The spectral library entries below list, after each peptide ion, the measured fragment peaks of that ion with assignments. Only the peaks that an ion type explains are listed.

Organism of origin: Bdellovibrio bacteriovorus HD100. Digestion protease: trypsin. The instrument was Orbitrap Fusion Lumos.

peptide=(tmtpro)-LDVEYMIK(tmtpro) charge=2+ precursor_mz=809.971
- (305.213 352) tag ion
- (390.303 251) a1+
- (418.298 515) b1+
- (451.319 982) y1+
- (507.206 62) int DVEY
- (533.325 999) b2+
- (564.403 509) y2+
- (604.397 74) a3+
- (632.393 310) b3+
- (695.443 463) y3+
- (733.438 93) a4+
- (761.435 781) b4+
- (800.961 50) precursor-H2O++
- (858.506 374) y4+
- (896.504 130) a5+
- (924.497 891) b5+
- (969.543 52) y5-H2O+
- (987.551 281) y5+
- (1027.540 100) a6+
- (1055.537 896) b6+
- (1086.615 296) y6+
- (1168.623 467) b7+
- (1201.646 212) y7+
Reliability: 99%

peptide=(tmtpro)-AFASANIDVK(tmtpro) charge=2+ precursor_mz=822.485
- (305.215 385) tag ion
- (348.256 266) a1+
- (376.251 982) b1+
- (451.320 999) y1+
- (495.324 162) a2+
- (523.319 601) b2+
- (550.387 924) y2+
- (594.355 661) b3+
- (665.416 628) y3+
- (681.390 309) b4+
- (778.496 204) y4+
- (813.474 172) precursor-H2O++
- (866.468 762) b6+
- (892.544 289) y5+
- (963.583 131) y6+
- (979.550 449) b7+
- (1050.610 336) y7+
- (1094.578 986) b8+
- (1121.650 266) y8+
- (1193.647 272) b9+
- (1268.723 217) y9+
Reliability: 99%